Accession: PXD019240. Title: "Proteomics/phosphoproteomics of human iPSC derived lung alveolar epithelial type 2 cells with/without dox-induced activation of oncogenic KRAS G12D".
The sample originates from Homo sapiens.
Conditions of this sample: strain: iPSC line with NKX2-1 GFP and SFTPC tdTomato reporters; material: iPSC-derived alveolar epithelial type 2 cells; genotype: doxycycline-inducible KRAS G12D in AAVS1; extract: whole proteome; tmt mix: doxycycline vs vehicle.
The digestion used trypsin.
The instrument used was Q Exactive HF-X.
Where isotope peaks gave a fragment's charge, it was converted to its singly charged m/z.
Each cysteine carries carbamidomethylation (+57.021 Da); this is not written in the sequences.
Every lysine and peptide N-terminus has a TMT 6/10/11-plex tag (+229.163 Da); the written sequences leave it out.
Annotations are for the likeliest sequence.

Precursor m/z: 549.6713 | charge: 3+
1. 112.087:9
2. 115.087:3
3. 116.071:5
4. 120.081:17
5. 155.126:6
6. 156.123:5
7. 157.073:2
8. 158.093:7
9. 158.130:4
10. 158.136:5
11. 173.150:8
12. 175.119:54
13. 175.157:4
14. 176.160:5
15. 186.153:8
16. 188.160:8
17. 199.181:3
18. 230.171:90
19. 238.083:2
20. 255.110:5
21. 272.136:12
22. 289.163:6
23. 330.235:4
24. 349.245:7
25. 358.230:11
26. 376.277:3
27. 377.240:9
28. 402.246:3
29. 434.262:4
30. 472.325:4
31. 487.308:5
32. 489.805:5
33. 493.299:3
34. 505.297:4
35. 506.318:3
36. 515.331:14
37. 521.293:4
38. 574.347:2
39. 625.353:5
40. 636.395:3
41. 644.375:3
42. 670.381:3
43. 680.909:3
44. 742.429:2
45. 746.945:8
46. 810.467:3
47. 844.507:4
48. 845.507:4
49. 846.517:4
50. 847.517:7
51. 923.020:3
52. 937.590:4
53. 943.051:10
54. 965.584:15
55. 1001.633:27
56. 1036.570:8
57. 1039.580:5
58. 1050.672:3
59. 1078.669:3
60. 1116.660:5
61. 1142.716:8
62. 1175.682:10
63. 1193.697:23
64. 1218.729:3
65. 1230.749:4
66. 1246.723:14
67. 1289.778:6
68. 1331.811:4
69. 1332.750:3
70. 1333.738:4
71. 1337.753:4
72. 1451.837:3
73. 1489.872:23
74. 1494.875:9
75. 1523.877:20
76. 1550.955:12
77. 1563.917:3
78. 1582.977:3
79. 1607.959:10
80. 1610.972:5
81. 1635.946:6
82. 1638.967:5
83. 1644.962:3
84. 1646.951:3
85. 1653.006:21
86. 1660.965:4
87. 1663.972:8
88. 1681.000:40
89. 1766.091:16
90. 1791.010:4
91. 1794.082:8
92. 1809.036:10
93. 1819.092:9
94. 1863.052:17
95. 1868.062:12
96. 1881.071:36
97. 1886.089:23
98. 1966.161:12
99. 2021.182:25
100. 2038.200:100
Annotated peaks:
m/z 112.09: imm R-NH3
m/z 120.08: imm F
m/z 158.09: y1-NH3
m/z 175.12: y1
m/z 230.17: intact tag
m/z 330.24: a1
m/z 358.23: b1
m/z 472.33: y4
m/z 505.30: b2
m/z 636.40: y9-H2O(2+)
m/z 1142.72: y8
m/z 1175.68: b6
m/z 1218.73: a7
m/z 1246.72: b7
m/z 1289.78: y9
Putative peptide: QFPSKEALIR, probability 90%
Modified residues: only the fixed ones
Calculated mass: 1645.9921 Da
Error: -0.0 ppm
Bonds covered: 5 of 9
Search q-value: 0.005
Residues whose order the peaks leave open: P3-E6